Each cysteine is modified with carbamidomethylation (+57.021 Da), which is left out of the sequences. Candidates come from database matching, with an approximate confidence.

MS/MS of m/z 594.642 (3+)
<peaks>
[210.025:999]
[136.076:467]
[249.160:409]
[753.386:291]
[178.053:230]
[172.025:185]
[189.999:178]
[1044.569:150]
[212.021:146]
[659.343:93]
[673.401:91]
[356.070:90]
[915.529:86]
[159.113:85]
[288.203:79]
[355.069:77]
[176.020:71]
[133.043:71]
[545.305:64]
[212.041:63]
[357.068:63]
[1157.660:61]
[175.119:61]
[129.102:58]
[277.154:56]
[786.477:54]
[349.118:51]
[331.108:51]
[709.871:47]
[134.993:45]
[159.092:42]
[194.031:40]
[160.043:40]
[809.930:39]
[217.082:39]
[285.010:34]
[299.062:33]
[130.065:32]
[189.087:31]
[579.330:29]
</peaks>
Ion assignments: imm C(cam) (133.043) | imm Y (136.076) | y1 (175.119) | ST internal (189.087) | a2 (249.160) | b2 (277.154) | y2 (288.203) | STC-H2O internal (331.108) | STC internal (349.118) | y4 (545.305) | y9++ (579.330) | y10++ (659.343) | y5 (673.401) | y11++ (709.871) | y12++ (753.386) | y6 (786.477) | y13++ (809.930) | y7 (915.529) | y8 (1044.569) | y9 (1157.660)
Peptide matches:
#1 YISTCIEEIKQELR [0.99]
Modified residues: only the fixed ones | Chemical formula: C77H128N20O26S | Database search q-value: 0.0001 | From protein: AP-3 complex subunit delta (g, P54362) | Location: 36-49 | Observed mass: 1780.904 Da

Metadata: The biological material was derived from Drosophila melanogaster. Conditions of this sample: material: whole adult flies; extract: anti-GFP immunoprecipitate. The proteins were cleaved with trypsin. Data were collected on Q Exactive.